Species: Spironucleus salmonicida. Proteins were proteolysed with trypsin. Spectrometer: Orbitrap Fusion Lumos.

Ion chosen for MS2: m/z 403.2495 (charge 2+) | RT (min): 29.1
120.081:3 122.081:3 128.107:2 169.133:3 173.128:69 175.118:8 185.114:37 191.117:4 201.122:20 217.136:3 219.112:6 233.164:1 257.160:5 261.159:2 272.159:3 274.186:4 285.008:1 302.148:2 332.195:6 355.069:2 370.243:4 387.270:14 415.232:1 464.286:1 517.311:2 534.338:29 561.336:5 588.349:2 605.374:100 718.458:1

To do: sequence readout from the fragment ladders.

The uncharged mass of the precursor at m/z 403.2495 (2+) is 804.484 Da.

With water plus a proton (19.018) as the starting point, the y ladder from the C-terminus reads:
y1 175.118: +156.100 = R
y2 274.186: +99.068 = V
y3 387.270: +113.084 = L/I
y4 534.338: +147.068 = F
y5 605.374: +71.036 = A
y6 718.458: +113.084 = L/I
Remaining mass between the last y ion and MH+: 87.03 = S

Reading the b ions from the N-terminus, with a proton (1.007) as the start:
b2 201.122: +200.115 = a gap that fits L/I + S, or T + V (order open)
b3 272.159: +71.037 = A

Record: peptide SLAFLVR, matched; mass 804.486 Da, calculated. The ladders do not distinguish L from I.

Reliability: 0.99
Labelled peaks: 605.374 y(5), 173.128 a(2), 534.338 y(4), 201.122 b(2), 387.270 y(3), 175.118 y(1), 332.195 int. LAF, 219.112 int. AF, 257.160 y(2)-NH3, 274.186 y(2), 370.243 y(3)-NH3, 191.117 int. AF-CO, 272.159 b(3), 120.081 imm F, 261.159 int. FL, 588.349 y(5)-NH3, 517.311 y(4)-NH3, 718.458 y(6), 233.164 int. FL-CO